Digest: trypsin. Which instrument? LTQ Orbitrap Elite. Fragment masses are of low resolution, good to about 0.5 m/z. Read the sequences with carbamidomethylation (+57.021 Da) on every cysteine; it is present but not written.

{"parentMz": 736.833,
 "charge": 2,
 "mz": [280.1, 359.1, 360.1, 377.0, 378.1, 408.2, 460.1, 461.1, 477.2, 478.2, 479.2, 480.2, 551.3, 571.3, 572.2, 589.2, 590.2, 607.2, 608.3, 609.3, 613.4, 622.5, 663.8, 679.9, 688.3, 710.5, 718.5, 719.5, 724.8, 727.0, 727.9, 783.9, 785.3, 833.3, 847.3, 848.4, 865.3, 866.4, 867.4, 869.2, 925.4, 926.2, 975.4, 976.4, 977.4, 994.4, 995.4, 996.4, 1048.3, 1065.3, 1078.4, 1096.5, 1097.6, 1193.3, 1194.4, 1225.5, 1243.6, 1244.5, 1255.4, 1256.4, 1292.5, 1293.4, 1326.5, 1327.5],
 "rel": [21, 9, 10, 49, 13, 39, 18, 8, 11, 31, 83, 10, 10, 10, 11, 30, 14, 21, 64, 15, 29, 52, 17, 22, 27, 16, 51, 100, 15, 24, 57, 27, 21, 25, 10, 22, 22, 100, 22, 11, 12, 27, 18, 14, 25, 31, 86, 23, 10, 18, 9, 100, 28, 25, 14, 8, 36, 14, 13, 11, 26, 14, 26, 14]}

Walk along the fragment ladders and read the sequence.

Precursor m/z 736.833 at 2+ works out to 1471.651 Da neutral mass.

Starting from water plus a proton (19.018), the y series reads from the C-terminus:
y2 280.1: +261.1 = a gap (could be C(+57.02) + T, or F + N, or M(+15.99) + N, in either order)
y3 408.2: +128.1 = K/Q
y4 479.2: +71.0 = A
y5 608.3: +129.1 = E
y7 866.4: +258.1 = a mass that would fit E + E
y8 995.4: +129.0 = E
y9 1096.5: +101.1 = T
y10 1243.6: +147.1 = F
Delta mass, final y ion to intact peptide (MH+): 229.1 = a gap (could be D + N, or K/Q + T, in either order)

Take a proton (1.007) as the start and read the b series from the N-terminus:
b 377.0: +376.0 = residues left unassigned
b 478.2: +101.2 = T
b 607.2: +129.0 = E
b 865.3: +258.1 = a mass that would fit E + E
b 994.4: +129.1 = E
b 1065.3: +70.9 = A
b 1292.5: +227.2 = a gap (could be A + R, or K/Q + V, or L/I + N, in either order)
The gap from the last b ion to the whole peptide (MH+, less water) is 162.1, which corresponds to residues left unassigned

Across the two ladders, b 1292.5 to the complement of y 280.1: 98.9 = V

Partial sequence: (229.1 Da)FTE(258.1 Da)EA(K/Q)V(162.1 Da).

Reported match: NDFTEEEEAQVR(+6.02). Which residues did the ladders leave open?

229.1: ND, 229.070 by calculation
258.1: EE, 258.085 by calculation
162.1: R(+6.02), 162.121 by calculation
Total: 1471.652 Da calculated, 1471.651 Da from the precursor.

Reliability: 0.99
Labelled peaks: y(7)+ (866.4); y(9)+ (1096.5); y(8)+ (995.4); y(4)+ (479.2); y(5)+ (608.3); p-H2O++ (727.9); y(10)++ (622.5); b(3)+ (377.0); y(3)+ (408.2); y(10)+ (1243.6); b(8)+ (994.4); b(4)+ (478.2); b(5)-H2O+ (589.2); y(9)+ isotope (1097.6); b(11)+ (1292.5); y(8)+ isotope (996.4); y(7)+ isotope (867.4); b(7)+ (865.3); y(11)++ (679.9); y(7)-H2O+ or b(7)-NH3+ (848.4); y(2)+ (280.1); b(5)+ (607.2); b(4)-H2O+ (460.1); b(9)+ (1065.3); y(5)+ isotope (609.3); b(11)+ isotope (1293.4); y(10)+ isotope (1244.5); b(3)+ isotope (378.1); y(4)+ isotope (480.2); b(3)-NH3+ (360.1); b(9)-NH3+ (1048.3); b(7)-H2O+ (847.3); b(3)-H2O+ (359.1); y(10)-H2O+ (1225.5)